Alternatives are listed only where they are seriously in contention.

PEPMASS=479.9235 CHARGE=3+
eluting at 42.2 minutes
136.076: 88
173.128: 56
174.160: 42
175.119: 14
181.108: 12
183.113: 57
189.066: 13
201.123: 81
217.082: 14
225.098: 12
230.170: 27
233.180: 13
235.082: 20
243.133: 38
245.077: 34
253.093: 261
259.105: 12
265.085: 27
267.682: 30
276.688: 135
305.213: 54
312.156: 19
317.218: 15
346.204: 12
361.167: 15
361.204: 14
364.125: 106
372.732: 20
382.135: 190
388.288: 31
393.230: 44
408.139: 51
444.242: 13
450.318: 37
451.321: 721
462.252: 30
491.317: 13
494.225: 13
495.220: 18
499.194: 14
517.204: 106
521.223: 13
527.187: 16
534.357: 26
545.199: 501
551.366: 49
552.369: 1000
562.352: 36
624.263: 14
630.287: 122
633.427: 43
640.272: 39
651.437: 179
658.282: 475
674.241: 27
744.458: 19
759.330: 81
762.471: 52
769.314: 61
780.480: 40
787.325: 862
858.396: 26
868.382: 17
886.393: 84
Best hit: HDEYLEVTK(+304.21)
Certainty: very strong
Next best: none
Formula: C58[13C]7H101N13[15N]2O21
Calculated mass: 1436.7472 Da
Error: +1.0 ppm
Explained intensity: 91%
Bond coverage: 7 of 8
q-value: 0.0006
Protein match: Microtubule-associated protein 1A (Map1a, Q9QYR6)
Residues: 2188-2196
Protein's organism: Mus musculus
Residues the ladder does not order: H1-D2
Fragment assignments: y2 552.369 | b6 787.325 | y1 451.321 | b4 545.199 | b5 658.282 | b2 253.093 | b3 382.135 | y3 651.437 | y2^2 276.688 | a5 630.287 | b3-18 364.125 | a4 517.204 | immonium Y 136.076 | b7 886.393 | a6 759.330 | internal VT 201.123 | b6-18 769.314 | internal VT-18 183.113 | internal VT-28 173.128 | whole tag 305.213 | y4-18 762.471 | internal DEY 408.139 | y3-18 633.427 | y4 780.480 | b5-18 640.272 | internal LE 243.133 | internal DE 245.077 | y2-18^2 267.682 | a7 858.396 | y2-18 534.357 | b2-18 235.082 | b7-18 868.382 | b4-18 527.187 | y3-18^2 317.218 | internal DE-28 217.082 | internal DEYL 521.223 | b8^2 494.225 | a2 225.098

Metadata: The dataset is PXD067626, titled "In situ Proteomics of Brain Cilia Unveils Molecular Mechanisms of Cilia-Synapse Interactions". The sample is from Mus musculus. The sample: extract: streptavidin-enriched biotinylated proteins; fraction: fraction 1. Digestion protease: trypsin. Note that fragmentation was by HCD.